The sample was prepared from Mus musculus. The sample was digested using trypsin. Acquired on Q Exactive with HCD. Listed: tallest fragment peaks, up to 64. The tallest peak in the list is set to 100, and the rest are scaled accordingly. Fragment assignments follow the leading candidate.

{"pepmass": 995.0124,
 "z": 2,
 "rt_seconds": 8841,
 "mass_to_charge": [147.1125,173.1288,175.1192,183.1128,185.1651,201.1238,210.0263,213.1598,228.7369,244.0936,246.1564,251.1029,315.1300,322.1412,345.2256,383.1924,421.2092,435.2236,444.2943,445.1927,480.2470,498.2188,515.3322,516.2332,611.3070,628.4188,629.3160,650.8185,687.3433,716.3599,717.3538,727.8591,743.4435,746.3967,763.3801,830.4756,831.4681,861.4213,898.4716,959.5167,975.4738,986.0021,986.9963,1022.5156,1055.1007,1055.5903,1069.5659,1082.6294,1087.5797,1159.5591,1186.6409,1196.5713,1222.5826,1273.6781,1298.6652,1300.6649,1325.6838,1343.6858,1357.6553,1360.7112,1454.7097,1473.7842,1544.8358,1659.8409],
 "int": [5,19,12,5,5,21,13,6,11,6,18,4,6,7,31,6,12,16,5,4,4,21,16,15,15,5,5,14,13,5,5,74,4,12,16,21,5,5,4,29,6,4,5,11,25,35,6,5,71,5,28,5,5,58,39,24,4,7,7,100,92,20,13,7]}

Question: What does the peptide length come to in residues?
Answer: Length: 19 residues.

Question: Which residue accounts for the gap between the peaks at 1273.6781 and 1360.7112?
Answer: A residue mass of 87.0320, that of serine (S), matches the observed gap of 87.0331.

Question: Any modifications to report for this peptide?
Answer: Yes, deamidation on Q3.

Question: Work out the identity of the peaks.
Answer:
  1360.7112 y13
  1087.5797 y10
  1273.6781 y12
  345.2256 y3
  959.5167 y9
  1186.6409 y11
  201.1238 b2
  498.2188 b5-H2O
  830.4756 y8
  1473.7842 y14
  173.1288 a2
  246.1564 y2
  515.3322 y5
  516.2332 b5
  611.3070 b6-H2O
  1544.8358 y15
  175.1192 y1
  1659.8409 y16
  1343.6858 y13-NH3
  1069.5659 y10-H2O
  628.4188 y6
  183.1128 b2-H2O
  629.3160 b6
  1159.5591 b11
  444.2943 y4
  986.0021 precursor-H2O++
  445.1927 b4
  743.4435 y7

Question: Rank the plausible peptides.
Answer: TVQ[Deamidated]DALSSVQESDIAVVAR
Match probability: 0.98
Could also be: none close